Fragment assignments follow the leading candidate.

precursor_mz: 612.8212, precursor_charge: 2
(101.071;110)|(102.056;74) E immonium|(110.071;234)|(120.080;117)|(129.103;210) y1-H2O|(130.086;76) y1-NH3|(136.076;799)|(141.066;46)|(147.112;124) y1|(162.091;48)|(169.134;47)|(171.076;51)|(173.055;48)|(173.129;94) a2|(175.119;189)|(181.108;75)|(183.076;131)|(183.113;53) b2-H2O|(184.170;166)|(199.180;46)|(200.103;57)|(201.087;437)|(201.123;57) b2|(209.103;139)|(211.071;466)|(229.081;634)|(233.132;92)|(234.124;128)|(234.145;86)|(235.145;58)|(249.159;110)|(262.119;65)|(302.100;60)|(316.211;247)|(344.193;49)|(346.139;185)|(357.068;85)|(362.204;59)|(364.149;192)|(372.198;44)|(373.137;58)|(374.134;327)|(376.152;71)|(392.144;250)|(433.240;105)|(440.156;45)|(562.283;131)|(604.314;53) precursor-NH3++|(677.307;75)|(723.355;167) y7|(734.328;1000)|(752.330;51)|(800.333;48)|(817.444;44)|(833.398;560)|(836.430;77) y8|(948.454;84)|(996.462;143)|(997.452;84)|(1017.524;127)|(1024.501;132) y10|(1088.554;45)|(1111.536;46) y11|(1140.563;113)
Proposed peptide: LSSTLSESTATK
ID confidence: probable
Next best: none
PTMs: none; Molecular formula: C50H89N13O22; Share of listed intensity explained: 12%; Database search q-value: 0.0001; Residues whose order the peaks leave open: S3-T4, S6-T11

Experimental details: The sample material stems from Danio rerio. 25 larval heads lysed in LYSE buffer with beads and sonication; iST kit (PreOmics) digestion; C18 nano-LC (Ultimate 3000 RSLCnano) on Q Exactive, HCD; MaxQuant label-free quantification. Conditions of this sample: material: larval heads. Digestion was done with trypsin. Acquisition instrument: Q Exactive. Peaks come from MaxQuant's processed lists, in which most multiply charged fragments are given as 1+.